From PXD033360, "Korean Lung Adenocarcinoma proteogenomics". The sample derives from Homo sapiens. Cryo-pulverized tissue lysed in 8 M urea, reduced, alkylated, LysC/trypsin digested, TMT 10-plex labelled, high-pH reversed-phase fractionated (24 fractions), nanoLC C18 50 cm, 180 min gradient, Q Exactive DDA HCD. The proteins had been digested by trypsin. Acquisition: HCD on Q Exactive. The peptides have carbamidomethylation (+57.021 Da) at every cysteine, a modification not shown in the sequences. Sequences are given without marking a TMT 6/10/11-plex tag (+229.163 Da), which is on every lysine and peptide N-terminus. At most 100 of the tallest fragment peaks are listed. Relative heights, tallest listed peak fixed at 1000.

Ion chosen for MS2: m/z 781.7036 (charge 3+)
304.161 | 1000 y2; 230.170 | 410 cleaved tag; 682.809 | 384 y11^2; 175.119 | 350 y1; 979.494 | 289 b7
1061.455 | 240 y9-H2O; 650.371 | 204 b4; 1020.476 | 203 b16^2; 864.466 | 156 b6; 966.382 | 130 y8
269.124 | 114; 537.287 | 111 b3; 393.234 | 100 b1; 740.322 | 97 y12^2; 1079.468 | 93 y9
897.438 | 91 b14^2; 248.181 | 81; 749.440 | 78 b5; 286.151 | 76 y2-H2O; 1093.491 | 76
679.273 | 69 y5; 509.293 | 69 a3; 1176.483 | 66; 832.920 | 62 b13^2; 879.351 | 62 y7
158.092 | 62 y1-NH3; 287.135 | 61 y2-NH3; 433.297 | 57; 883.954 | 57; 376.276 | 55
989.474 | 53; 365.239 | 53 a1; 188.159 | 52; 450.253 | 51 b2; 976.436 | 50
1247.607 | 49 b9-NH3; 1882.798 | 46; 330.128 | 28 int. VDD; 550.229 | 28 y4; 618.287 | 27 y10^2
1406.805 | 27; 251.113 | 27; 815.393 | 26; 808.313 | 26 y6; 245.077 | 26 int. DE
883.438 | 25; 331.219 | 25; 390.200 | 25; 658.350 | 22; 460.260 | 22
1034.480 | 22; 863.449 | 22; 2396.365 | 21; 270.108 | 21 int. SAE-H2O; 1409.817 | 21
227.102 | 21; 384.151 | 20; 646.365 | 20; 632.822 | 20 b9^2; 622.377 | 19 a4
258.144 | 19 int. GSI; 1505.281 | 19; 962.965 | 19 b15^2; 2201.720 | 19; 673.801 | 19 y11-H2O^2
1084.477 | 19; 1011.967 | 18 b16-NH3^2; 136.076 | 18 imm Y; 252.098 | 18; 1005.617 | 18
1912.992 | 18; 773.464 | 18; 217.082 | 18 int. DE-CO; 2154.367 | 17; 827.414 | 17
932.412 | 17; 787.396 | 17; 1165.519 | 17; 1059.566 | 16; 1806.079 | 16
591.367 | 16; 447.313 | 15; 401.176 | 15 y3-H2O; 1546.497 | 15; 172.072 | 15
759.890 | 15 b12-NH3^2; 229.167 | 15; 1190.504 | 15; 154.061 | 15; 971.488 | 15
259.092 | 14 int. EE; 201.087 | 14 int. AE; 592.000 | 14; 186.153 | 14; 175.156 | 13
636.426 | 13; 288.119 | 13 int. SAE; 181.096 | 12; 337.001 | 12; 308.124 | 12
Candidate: YGSIVDDERLSAEEMDER (0.99)
Modified residues: only the fixed ones | Molecular formula: C94[13C]4H156N25[15N]O38S | Mass error: -0.4 ppm | Share of listed intensity explained: 77% | Protein match: Ras GTPase-activating-like protein IQGAP2 (IQGAP2, Q13576) | Protein positions: 14-31 | Organism: Homo sapiens | Measured neutral mass: 2342.089 Da